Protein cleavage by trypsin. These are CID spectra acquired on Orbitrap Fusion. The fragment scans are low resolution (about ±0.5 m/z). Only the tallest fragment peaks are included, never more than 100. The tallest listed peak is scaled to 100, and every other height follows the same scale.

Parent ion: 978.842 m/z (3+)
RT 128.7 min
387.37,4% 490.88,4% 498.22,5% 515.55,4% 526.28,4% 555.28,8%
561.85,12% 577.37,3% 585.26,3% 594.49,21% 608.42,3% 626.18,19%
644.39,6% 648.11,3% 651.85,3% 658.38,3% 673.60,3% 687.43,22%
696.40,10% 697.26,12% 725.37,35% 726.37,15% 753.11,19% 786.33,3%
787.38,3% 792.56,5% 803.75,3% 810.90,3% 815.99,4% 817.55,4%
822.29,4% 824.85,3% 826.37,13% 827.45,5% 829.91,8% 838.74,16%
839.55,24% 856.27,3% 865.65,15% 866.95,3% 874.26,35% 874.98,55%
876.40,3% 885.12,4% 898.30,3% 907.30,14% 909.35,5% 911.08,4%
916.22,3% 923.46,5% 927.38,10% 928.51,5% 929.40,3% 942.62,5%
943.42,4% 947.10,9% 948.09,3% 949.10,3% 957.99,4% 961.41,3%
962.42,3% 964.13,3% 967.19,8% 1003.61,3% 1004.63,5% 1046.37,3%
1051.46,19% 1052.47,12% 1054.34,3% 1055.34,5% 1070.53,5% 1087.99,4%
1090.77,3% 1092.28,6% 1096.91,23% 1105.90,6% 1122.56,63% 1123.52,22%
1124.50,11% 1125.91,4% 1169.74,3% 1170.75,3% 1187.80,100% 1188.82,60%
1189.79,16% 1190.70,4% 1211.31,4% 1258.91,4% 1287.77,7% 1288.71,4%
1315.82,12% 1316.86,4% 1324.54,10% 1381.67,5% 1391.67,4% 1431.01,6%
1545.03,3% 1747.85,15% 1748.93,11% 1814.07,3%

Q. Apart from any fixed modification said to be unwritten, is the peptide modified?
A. Yes, this peptide has a TMT 6/10/11-plex tag on the N-terminus.

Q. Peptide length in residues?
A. 27 amino acid residues.

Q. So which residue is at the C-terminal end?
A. Residue: arginine (R).

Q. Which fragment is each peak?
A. y3 387.37, y6 725.37, y7 826.37, y8 927.38, y9 1090.77, y10 1187.80, y10^2 594.49, y11 1258.91, y12 1315.82, y17^2 907.30, y18^2 942.62, b3 577.37, b6 822.29, b7 909.35, b9 1051.46, b10 1122.56, b10^2 561.85, b13 1391.67, b13^2 696.40, b14^2 753.11, b16^2 838.74, b17 1747.85, b17^2 874.26, b25^2 1324.54, y10-18 1169.74, b8-18 962.42, b13-18^2 687.43, b17-18^2 865.65, y6+i 726.37, y7+i 827.45, y8+i 928.51, b9+i 1052.47, b10+i 1123.52, y10+i 1188.82, y12+i 1316.86, b17+i 1748.93

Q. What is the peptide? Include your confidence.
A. [TMT6plex]-SMEASSSAAAPTALDGAPYTTPIQVLR
Estimated probability: 99%

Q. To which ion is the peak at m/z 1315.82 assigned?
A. The peak at m/z 1315.82 is assigned to y12, which represents the last 12 residues (GAPYTTPIQVLR), charge 1+.